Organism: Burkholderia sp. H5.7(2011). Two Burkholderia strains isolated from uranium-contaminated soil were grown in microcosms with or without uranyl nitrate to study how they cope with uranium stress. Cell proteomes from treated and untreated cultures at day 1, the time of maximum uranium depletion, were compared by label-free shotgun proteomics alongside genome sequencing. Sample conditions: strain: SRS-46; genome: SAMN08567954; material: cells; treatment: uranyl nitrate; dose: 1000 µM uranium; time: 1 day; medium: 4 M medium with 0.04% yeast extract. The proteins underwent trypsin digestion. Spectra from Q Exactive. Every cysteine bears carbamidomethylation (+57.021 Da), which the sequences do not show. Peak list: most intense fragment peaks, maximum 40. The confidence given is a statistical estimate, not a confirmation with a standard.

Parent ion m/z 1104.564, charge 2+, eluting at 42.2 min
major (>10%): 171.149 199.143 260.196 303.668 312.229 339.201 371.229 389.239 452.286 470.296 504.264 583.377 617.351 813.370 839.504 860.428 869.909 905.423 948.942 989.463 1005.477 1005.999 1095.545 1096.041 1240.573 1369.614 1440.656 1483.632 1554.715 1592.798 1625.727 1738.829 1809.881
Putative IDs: {"VVLSAIANAEHNEGADIDELK": 0.99}
Formula: C94H154N26O35; Calculated mass: 2207.1070 Da; Bond coverage: 15 of 20; Measured neutral mass: 2207.113 Da; Residues the ladder does not order: H11-N12, G14-D16, L20-K21
Annotated peaks: 260.196 (y2 +LK) | 389.239 (y3 +E) | 504.264 (y4 +D) | 617.351 (y5 +I) | 860.428 (y8 +GAD) | 989.463 (y9 +E) | 1240.573 (y11 +HN) | 1369.614 (y12 +E) | 1440.656 (y13 +A) | 1554.715 (y14 +N) | 1625.727 (y15 +A) | 813.370 (y15++) | 1738.829 (y16 +I) | 869.909 (y16++) | 1809.881 (y17 +A) | 905.423 (y17++) | 948.942 (y18++ +S) | 1005.477 (y19++ +L) | 199.143 (b2 +VV) | 312.229 (b3 +L) | 470.296 (b5 +SA) | 583.377 (b6 +I) | 839.504 (b9 +ANA) | 371.229 (y3-H2O) | 452.286 (b5-H2O) | 171.149 (a2) | 1095.545 (precursor-H2O++) | 1096.041 (precursor-NH3++)